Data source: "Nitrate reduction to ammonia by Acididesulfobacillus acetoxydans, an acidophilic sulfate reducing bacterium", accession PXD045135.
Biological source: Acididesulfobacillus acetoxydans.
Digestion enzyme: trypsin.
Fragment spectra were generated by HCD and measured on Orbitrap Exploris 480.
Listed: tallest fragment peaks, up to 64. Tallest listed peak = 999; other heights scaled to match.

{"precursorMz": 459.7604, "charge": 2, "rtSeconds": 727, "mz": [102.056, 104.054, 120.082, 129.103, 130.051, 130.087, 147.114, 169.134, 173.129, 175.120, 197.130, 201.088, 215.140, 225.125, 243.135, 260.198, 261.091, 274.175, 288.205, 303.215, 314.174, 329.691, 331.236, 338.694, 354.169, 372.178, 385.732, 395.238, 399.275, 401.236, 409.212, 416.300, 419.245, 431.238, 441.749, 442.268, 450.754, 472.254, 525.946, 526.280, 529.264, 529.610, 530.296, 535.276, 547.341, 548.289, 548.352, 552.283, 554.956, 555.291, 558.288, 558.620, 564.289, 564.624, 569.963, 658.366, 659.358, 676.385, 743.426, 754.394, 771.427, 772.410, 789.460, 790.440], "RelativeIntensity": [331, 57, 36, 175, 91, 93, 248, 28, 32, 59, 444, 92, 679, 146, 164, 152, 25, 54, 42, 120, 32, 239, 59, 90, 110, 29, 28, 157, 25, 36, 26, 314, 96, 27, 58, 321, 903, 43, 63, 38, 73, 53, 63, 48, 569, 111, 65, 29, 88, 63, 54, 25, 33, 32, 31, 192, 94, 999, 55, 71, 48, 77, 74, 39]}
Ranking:
  ELEMLRK	0.99
Mods: none; Chemical formula: C39H71N11O12S; Calculated monoisotopic mass: 917.5004 Da; Bond coverage: 6 of 6; Source protein: Pyruvate, phosphate dikinase (DEACI_1288, A0A8S0X7P4); Protein positions: 716-722; Taxon: Acididesulfobacillus acetoxydans; Measured neutral mass: 917.506 Da; Order taken from the database: none
Assignments:
147.11  y1
303.22  y2
416.30  y3
547.34  y4
274.18  y4^2
676.39  y5
338.69  y5^2
395.24  y6^2
243.14  b2
372.18  b3
772.41  b6
129.10  y1-H2O
130.09  y1-NH3
399.28  y3-NH3
659.36  y5-NH3
329.69  y5-H2O^2
225.13  b2-H2O
354.17  b3-H2O
754.39  b6-H2O
102.06  a1
215.14  a2
450.75  parent-H2O^2
261.09  int(EM)
401.24  int(MLR)
104.05  immonium M